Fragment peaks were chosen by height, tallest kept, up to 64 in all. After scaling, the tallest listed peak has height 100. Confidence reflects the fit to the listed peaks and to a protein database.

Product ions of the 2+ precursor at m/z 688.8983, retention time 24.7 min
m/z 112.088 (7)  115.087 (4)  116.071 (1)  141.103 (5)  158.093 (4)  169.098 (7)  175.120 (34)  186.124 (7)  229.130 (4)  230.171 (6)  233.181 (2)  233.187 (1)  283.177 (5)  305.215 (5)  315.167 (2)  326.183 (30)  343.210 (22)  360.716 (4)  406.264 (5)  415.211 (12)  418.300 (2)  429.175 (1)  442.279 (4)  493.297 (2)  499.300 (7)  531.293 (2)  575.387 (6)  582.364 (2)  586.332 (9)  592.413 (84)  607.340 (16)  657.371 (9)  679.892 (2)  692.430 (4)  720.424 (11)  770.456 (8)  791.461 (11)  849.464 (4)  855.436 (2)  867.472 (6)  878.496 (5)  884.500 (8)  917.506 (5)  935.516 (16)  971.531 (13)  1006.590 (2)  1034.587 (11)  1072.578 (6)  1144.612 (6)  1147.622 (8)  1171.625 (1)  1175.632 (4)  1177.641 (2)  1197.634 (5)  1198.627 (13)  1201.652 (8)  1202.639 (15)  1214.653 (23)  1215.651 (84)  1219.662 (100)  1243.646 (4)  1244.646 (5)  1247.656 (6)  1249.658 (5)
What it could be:
#1 [+304.2071]-TSNLASGVPAR (secure)
Share of listed intensity explained: 37%; Cleavages seen: 9 of 10; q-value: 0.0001; Neutral mass: 1375.782 Da
Ion assignments:
175.120	y1
326.183	y3-NH3
343.210	y3
935.516	b7
607.340	b3
971.531	y10
720.424	b4
1034.587	b8
791.461	b5
586.332	y6
657.371	y7
884.500	y9
770.456	y8
499.300	y5
112.088	immonium R-NH3
867.472	y9-NH3
917.506	b7-H2O
406.264	b1
305.215	tag ion
878.496	b6
229.130	y2-NH3
692.430	a4
158.093	y1-NH3
442.279	y4
315.167	internal-SNL
679.892	precursor-H2O++
1006.590	a8
493.297	b2

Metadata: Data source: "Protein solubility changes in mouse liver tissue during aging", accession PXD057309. The origin of the sample is Mus musculus. Sample conditions: run type: fraction series; material: liver; fraction: 31. Protein cleavage by trypsin. Fragmentation by HCD; spectra measured on Orbitrap Exploris 480.